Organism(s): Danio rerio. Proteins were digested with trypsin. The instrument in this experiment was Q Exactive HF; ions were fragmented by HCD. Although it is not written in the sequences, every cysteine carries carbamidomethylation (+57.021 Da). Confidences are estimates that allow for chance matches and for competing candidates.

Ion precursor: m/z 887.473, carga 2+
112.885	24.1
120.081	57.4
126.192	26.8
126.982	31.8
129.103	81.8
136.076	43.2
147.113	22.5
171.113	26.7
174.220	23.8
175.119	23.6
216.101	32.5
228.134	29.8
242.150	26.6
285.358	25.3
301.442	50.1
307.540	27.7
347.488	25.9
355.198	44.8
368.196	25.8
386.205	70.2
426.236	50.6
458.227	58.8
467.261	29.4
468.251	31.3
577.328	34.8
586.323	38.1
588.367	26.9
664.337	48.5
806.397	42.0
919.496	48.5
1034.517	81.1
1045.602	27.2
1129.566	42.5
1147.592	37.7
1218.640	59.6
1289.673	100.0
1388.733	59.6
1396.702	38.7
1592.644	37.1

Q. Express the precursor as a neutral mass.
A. Take the m/z, subtract 1.00728, multiply what remains by 2, and you get 1772.931 Da.

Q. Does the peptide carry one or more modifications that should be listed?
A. No modifications to list.

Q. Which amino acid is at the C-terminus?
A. A = alanine.

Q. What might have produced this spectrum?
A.
* VASQVAALDLGYKPGVDA (prob. 0.99)

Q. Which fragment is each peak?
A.
mz,ion
136.08,Y immonium
171.11,b2
228.13,internal-QV
242.15,internal-VAA
368.20,b4-18
386.21,b4
458.23,y5
467.26,b5-18
468.25,b5-17
586.32,y6
806.40,y8
919.50,y9
1034.52,y10
1147.59,y11
1218.64,y12
1289.67,y13
1388.73,y14

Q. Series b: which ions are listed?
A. b2 and b4.

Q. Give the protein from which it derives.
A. NADH-ubiquinone oxidoreductase 75 kDa subunit, mitochondrial (ndufs1, Q5RKM2), residues 523 to 540.